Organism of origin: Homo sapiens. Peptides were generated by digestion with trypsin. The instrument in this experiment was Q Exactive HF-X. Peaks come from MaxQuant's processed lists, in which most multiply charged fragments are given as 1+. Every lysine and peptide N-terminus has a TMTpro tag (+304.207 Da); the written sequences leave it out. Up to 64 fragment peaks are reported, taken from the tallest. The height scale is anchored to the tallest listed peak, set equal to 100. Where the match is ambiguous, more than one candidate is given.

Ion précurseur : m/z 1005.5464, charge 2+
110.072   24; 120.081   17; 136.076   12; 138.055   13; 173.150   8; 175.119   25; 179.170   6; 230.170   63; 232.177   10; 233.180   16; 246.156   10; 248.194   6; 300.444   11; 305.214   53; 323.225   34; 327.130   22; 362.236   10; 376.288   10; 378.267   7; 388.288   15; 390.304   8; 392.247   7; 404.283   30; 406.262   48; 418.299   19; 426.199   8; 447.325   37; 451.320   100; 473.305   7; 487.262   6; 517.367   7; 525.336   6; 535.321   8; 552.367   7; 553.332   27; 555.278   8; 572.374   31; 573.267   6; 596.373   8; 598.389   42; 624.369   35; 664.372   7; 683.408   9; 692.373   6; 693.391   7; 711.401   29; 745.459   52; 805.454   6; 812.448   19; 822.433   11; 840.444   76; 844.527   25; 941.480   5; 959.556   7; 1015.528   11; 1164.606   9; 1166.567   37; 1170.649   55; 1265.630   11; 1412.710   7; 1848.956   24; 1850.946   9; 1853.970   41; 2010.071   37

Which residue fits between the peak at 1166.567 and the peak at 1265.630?
Between the peaks lies a gap of 99.063, matching valine (V), for which the residue mass is 99.068.

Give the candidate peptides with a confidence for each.
1. TFASEPNDVFFK (very strong, 99%)

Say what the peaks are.
immonium F = 120.081, whole tag = 305.214, PND internal = 327.130, a1 = 378.267, b1 = 406.262, PNDV internal = 426.199, y1 = 451.320, a2 = 525.336, b2-H2O = 535.321, b2 = 553.332, PNDVF internal = 573.267, a3 = 596.373, y2 = 598.389, b3 = 624.369, a4 = 683.408, b4-H2O = 693.391, b4 = 711.401, y3 = 745.459, a5 = 812.448, b5-H2O = 822.433, b5 = 840.444, y4 = 844.527, y5 = 959.556, b8 = 1166.567, y7 = 1170.649, b9 = 1265.630, b10 = 1412.710

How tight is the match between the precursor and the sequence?
Calculated m/z: 1005.5450; error: +1.4 ppm.

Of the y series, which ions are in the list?
y1, y2, y3, y4, y5 and y7.

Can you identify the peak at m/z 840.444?
The ion observed at m/z 840.444 is b5. It represents the first 5 residues (TFASE), charge 1+.